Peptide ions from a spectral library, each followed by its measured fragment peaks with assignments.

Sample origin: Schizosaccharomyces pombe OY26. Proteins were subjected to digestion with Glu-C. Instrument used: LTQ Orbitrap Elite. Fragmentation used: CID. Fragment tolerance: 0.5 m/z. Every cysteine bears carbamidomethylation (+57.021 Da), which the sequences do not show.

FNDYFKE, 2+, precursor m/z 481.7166
{148.1, 14} "y1"
{217.0, 15}
{235.0, 12}
{245.0, 15} "b2-NH3"
{262.1, 31} "b2"
{263.2, 6}
{276.1, 37} "y2"
{278.2, 9}
{314.5, 15}
{332.2, 31}
{360.1, 9} "b3-NH3"
{366.2, 12}
{372.2, 9}
{377.1, 26} "b3"
{380.2, 7}
{400.8, 10}
{414.9, 7}
{423.4, 74}
{429.0, 7}
{436.2, 11}
{437.8, 20}
{443.9, 18}
{446.1, 8}
{447.1, 7}
{450.3, 8}
{455.3, 9}
{495.4, 34}
{510.0, 7}
{512.1, 11} "a4"
{522.0, 7}
{523.1, 18} "b4-NH3"
{540.2, 12} "b4"
{543.3, 15}
{544.6, 15}
{554.7, 11}
{566.3, 7}
{571.3, 83}
{580.9, 77}
{583.6, 8}
{586.3, 44} "y4"
{587.3, 12} "y4 M+1"
{591.8, 17}
{593.2, 11}
{604.4, 35}
{607.6, 7}
{612.4, 17}
{642.2, 7}
{643.4, 29}
{648.4, 9}
{649.5, 10}
{670.2, 15} "b5-NH3"
{684.4, 7}
{687.2, 18} "b5"
{688.2, 7} "b5 M+1"
{697.4, 8}
{700.3, 9}
{701.3, 100} "y5"
{702.3, 27} "y5 M+1"
{764.9, 10}
{780.3, 7}
{797.4, 7}
{798.3, 13} "b6-NH3 or y6-NH3"
{815.3, 32} "y6"
{816.3, 12} "y6 M+1"
Match probability: 99%

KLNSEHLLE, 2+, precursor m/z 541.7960
{199.3, 4}
{227.0, 4}
{261.1, 24} "y2"
{313.5, 4}
{341.1, 8}
{342.0, 4}
{346.6, 8}
{355.0, 18}
{355.6, 44} "b6 2+ or y6-H2O 2+"
{389.6, 9}
{397.9, 34}
{403.2, 12}
{404.0, 7}
{411.8, 100} "b7 2+"
{437.5, 5}
{445.7, 19}
{450.9, 11}
{452.0, 4}
{454.4, 68}
{459.8, 28}
{467.1, 7}
{468.4, 93} "b8 2+"
{477.4, 8}
{493.2, 5} "y4-H2O"
{501.0, 7}
{505.8, 10}
{509.8, 5}
{511.3, 11} "y4"
{512.2, 4} "y4 M+1"
{514.2, 4}
{515.9, 7}
{572.3, 7} "b5"
{573.4, 4}
{581.3, 8}
{615.3, 7}
{622.3, 4} "y5-H2O"
{625.7, 6}
{626.3, 5}
{630.7, 7}
{645.9, 5}
{649.1, 4}
{664.9, 5}
{674.2, 7}
{676.3, 4}
{677.3, 4}
{691.3, 4} "b6-H2O"
{692.2, 8} "b6-NH3"
{694.3, 9}
{695.4, 6}
{696.6, 4}
{704.5, 5}
{709.3, 65} "b6"
{710.3, 26} "b6 M+1"
{711.4, 8}
{805.4, 6} "b7-NH3"
{807.3, 5}
{808.4, 4}
{822.4, 55} "b7"
{823.4, 23}
{841.3, 7} "y7"
{842.5, 5}
{935.5, 5} "b8"
{954.4, 9} "y8"
{955.4, 5} "y8 M+1"
Match probability: 99%